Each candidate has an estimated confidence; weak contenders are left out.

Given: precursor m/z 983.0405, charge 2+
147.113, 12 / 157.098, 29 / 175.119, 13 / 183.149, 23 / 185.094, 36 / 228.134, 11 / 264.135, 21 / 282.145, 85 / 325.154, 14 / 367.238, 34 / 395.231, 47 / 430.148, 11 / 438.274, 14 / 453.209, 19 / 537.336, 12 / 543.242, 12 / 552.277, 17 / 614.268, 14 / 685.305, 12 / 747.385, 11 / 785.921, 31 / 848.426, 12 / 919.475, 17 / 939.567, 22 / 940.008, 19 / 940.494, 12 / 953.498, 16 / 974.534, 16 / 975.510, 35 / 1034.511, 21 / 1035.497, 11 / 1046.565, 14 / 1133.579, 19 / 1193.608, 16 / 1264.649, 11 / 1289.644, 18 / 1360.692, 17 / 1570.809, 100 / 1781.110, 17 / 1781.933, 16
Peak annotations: 147.113 = y1 +K; 747.385 = y7; 848.426 = y8 +T; 919.475 = y9 +A; 1034.511 = y10 +D; 1133.579 = y11 +V; 1289.644 = y12 +K(fo); 1360.692 = y13 +A; 1570.809 = y15 +PL; 785.921 = y15^2; 185.094 = b2 +SP; 282.145 = b3 +P; 395.231 = b4 +I; 264.135 = b3-H2O; 157.098 = a2; 367.238 = a4; 974.534 = precursor-NH3^2; 228.134 = int(AK(fo)); 438.274 = int(PLAK(fo))
Likeliest peptide: SPPIPLAK(fo)VDATAETDLAK
ID confidence: very likely, 90%
Close rivals: none found
Modifications: formylation on K8; Elemental formula: C87H145N21O30; Monoisotopic mass: 1964.0466 Da; Mass error: +10.1 ppm; Bond coverage: 11 of 18; Protein: Protein disulfide-isomerase A4 (PDIA4, P13667); Protein positions: 227-245; Measured neutral mass: 1964.066 Da; Order not fixed by the main ion series: S1-P2, P5-L6, A13-A18

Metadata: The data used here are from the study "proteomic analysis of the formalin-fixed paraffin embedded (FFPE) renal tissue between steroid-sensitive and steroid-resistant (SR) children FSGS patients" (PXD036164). The sample under study is from Homo sapiens. Conditions of this sample: material: kidney biopsy, formalin-fixed paraffin-embedded; clinical group: focal segmental glomerulosclerosis (children). Proteolysis was carried out with trypsin. Fragmentation: HCD; instrument: Q Exactive HF.